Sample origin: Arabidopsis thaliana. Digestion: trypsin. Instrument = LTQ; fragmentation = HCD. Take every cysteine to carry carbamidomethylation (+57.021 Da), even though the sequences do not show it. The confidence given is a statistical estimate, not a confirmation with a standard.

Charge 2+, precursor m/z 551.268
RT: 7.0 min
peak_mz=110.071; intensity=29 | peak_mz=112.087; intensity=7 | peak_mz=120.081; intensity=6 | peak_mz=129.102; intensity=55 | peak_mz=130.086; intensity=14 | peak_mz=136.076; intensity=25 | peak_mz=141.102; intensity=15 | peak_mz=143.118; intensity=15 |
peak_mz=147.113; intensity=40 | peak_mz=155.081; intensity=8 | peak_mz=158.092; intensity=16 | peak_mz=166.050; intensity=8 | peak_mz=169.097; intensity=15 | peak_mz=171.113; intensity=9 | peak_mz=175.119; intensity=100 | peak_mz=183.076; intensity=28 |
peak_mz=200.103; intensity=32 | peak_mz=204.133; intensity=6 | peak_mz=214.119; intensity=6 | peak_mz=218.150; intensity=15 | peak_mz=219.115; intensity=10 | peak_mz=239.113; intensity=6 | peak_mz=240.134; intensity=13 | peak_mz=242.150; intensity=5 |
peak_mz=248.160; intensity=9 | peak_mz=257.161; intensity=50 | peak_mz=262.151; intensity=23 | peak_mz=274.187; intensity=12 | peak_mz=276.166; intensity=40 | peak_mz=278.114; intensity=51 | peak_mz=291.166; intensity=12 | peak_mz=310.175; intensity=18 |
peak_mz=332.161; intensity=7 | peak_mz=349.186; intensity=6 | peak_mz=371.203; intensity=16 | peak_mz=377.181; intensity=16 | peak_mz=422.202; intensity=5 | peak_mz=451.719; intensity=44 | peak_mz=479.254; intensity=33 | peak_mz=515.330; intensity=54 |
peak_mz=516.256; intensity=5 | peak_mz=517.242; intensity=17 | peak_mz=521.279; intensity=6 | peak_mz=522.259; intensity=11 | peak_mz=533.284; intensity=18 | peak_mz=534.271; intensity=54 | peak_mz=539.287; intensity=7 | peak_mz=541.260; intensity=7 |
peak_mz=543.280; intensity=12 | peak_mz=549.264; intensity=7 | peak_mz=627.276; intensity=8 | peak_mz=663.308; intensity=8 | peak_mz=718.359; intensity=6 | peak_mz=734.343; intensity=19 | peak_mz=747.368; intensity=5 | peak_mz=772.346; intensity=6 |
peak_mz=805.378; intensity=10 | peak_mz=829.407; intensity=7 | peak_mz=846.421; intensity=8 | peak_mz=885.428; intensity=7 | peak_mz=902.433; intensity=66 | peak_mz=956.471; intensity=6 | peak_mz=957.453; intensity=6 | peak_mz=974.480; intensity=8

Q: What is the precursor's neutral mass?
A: (m/z − 1.00728) × 2 = 1100.521 Da.

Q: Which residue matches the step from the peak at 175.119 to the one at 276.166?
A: The separation is 101.047, consistent with threonine (T) at residue mass 101.048.

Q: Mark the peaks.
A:
  112.087 imm. R-NH3
  158.092 y1-NH3
  175.119 y1
  183.076 b2-NH3
  200.103 b2
  240.134 int(PAA)
  276.166 y2
  332.161 y6++
  422.202 b5-NH3
  451.719 y9++
  549.264 y5
  663.308 y6
  734.343 y7
  805.378 y8
  902.433 y9

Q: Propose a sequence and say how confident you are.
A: AQPAANASDTR
Assignment confidence: 99%